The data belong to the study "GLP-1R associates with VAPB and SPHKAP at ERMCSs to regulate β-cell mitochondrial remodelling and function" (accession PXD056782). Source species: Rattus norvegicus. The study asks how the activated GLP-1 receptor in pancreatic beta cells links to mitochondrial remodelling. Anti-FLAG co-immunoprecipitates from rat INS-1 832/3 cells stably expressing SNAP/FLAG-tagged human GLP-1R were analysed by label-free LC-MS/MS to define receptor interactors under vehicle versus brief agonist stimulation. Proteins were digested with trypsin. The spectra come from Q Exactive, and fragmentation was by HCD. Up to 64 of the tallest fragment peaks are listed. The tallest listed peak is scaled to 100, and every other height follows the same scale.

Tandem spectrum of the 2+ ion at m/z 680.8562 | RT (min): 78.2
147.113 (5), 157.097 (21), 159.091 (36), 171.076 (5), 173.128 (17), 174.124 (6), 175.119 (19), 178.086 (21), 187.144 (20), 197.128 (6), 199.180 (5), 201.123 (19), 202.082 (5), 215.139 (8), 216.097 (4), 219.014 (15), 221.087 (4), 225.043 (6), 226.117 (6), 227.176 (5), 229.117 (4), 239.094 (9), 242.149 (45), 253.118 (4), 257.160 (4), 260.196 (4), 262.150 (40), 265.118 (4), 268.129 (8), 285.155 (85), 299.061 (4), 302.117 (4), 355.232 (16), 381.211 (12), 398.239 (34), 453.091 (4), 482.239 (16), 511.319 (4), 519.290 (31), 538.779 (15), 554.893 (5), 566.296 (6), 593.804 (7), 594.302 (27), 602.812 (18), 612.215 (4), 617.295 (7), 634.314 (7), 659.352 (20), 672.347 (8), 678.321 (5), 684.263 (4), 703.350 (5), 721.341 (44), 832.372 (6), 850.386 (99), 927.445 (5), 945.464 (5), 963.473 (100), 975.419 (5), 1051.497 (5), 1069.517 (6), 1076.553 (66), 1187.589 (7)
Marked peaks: y1 (175.119); y2 (262.150); y4 (519.290); y5 (634.314); y6 (721.341); y7 (850.386); y8 (963.473); y8^2 (482.239); y9 (1076.553); y9^2 (538.779); y10^2 (602.812); b1 (157.097); b2 (285.155); b3 (398.239); b4 (511.319); b10^2 (593.804); y5-17 (617.295); y7-18 (832.372); y8-18 (945.464); y10-17 (1187.589); y10-17^2 (594.302); b2-17 (268.129); b3-17 (381.211); a2 (257.160); p-17^2 (672.347); int LL-28 (199.180); int LL (227.176); int QL (242.149); int QLL (355.232)
Putative peptide: (carb)-LQLLESDKESR - 85%
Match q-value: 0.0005; Precursor neutral mass: 1359.698 Da; Order taken from the database: K8-E9